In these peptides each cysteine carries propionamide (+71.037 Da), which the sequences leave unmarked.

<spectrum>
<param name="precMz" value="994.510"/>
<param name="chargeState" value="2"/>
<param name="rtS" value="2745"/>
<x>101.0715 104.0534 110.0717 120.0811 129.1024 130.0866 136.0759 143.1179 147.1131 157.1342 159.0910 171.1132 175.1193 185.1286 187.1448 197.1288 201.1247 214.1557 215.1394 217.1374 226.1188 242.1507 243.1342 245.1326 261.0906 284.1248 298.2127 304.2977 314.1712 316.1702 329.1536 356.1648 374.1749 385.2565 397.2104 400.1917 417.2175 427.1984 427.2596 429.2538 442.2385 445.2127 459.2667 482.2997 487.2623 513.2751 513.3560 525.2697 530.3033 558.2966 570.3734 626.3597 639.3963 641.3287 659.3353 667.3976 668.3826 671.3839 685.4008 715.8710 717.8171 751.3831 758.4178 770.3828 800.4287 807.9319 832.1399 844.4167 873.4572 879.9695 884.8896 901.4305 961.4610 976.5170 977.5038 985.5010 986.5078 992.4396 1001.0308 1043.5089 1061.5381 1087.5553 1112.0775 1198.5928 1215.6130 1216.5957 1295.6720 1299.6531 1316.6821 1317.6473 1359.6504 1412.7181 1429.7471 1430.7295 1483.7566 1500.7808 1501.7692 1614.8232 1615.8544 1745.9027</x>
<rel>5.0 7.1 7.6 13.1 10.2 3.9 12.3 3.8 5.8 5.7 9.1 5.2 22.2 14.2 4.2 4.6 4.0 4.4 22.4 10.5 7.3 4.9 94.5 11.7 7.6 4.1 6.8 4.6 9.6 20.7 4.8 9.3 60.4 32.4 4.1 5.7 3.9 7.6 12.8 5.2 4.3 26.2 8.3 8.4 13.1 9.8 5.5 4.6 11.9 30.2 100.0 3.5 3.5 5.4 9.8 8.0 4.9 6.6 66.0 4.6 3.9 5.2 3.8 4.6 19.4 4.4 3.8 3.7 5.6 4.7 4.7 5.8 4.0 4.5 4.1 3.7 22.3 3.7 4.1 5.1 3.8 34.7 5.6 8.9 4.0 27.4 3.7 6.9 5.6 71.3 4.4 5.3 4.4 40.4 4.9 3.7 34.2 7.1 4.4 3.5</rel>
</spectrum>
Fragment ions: 175.12 (y1 +R), 385.26 (y3 +PI), 513.36 (y4 +K), 570.37 (y5 +G), 685.40 (y6 +N[+0.9840]), 800.43 (y7 +D), 986.51 (y8 +W), 1087.56 (y9 +T), 1216.60 (y10 +E), 1317.65 (y11 +T), 1430.73 (y12 +L), 715.87 (y12^2), 1501.77 (y13 +A), 751.38 (y13^2), 807.93 (y14^2 +L), 1745.90 (y15 +M), 873.46 (y15^2), 243.13 (b2 +LE), 374.17 (b3 +M), 487.26 (b4 +L), 558.30 (b5 +A), 671.38 (b6 +L), 1198.59 (y10-H2O), 1412.72 (y12-H2O), 1483.76 (y13-H2O), 356.16 (b3-H2O), 215.14 (a2), 459.27 (a4), 530.30 (a5), 985.50 (prec-H2O^2), 157.13 (internal LA-CO), 185.13 (internal LA), 217.14 (internal ML-CO), 245.13 (internal ML), 261.09 (internal EM), 298.21 (internal LAL), 316.17 (internal MLA), 429.25 (internal MLAL), 445.21 (internal EMLA), 104.05 (immonium M), 159.09 (immonium W)
Possible peptides:
#1 LEMLALTETWDN[+0.9840]GKPIR, secure
Chemical formula: C88H142N22O28S | Matched intensity: 73% | Backbone bonds with an ion: 14 of 16 | Residues the ladder does not order: L1-E2, P15-I16

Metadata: Protease used: trypsin. Instrument | Q Exactive.